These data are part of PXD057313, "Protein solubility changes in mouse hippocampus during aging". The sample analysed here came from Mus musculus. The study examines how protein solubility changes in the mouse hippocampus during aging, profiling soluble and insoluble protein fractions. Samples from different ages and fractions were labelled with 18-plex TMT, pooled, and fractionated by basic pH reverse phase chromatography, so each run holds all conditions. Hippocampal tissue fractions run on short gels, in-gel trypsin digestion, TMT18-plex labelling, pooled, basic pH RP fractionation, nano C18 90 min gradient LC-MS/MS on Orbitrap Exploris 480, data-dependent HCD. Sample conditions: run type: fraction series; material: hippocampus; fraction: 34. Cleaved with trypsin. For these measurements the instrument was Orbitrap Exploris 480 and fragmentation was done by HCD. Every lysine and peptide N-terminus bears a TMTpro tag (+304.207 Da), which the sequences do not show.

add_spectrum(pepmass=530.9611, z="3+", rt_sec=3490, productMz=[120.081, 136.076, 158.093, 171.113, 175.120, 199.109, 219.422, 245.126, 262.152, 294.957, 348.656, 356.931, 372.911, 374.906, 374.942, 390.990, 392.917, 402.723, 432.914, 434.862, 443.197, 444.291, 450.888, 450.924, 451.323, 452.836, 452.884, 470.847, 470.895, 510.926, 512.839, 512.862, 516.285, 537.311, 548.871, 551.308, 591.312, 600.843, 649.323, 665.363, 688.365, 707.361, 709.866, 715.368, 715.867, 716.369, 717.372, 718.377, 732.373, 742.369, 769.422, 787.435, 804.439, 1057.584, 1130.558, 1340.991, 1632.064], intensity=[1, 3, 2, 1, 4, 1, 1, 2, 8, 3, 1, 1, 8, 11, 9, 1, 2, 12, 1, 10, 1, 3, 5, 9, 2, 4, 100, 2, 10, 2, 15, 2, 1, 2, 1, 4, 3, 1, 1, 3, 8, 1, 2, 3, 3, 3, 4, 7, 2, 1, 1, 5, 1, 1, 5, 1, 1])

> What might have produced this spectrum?
RPMDVPTVESR (prob. 0.99)

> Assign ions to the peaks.
158.093,y1-NH3
175.120,y1
245.126,y2-NH3
262.152,y2
402.723,b4^2
551.308,b7^2
591.312,y5
600.843,b8^2
665.363,b9^2
688.365,y6
769.422,y7-H2O
787.435,y7
804.439,b4
1130.558,y10

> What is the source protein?
Capping protein-inhibiting regulator of actin dynamics (Cracd, Q5PR69), residues 708 to 718.

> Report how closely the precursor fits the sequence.
Theoretical m/z 530.9579; mass error +5.9 ppm.